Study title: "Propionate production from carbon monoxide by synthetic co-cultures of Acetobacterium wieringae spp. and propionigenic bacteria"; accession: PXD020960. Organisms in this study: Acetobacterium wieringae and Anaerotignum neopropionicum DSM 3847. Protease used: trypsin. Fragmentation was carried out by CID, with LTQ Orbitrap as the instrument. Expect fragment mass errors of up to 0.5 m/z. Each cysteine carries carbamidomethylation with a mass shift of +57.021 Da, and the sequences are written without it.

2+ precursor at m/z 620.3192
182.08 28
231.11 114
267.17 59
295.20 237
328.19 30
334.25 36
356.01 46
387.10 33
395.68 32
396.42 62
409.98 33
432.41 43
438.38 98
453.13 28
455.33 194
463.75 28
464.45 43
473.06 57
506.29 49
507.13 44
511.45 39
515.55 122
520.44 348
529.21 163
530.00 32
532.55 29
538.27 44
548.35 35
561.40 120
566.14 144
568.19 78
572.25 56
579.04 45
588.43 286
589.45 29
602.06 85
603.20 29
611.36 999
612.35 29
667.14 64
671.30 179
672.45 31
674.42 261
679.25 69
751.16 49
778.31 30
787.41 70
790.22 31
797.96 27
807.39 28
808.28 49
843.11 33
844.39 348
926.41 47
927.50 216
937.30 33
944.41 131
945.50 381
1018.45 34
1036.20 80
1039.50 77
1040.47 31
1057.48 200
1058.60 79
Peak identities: 561.40 y5, 674.42 y6 +I, 787.41 y7 +I, 844.39 y8 +G, 945.50 y9 +T, 295.20 b2 +M[+15.9949]F, 453.13 b4 +TG, 566.14 b5 +I, 679.25 b6 +I, 808.28 b7 +E, 937.30 b8 +E, 927.50 y9-H2O, 548.35 b5-H2O, 790.22 b7-H2O, 1018.45 b9-H2O, 267.17 a2, 611.36 p-H2O^2
Proposed sequence: M[+15.9949]FTGIIEEVGK (high)
Chemical formula: C55H90N12O18S
Theoretical neutral mass: 1238.6217 Da
Mass error: +1.8 ppm
Backbone bonds with an ion: 7 of 10
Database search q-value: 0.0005
Observed mass: 1238.624 Da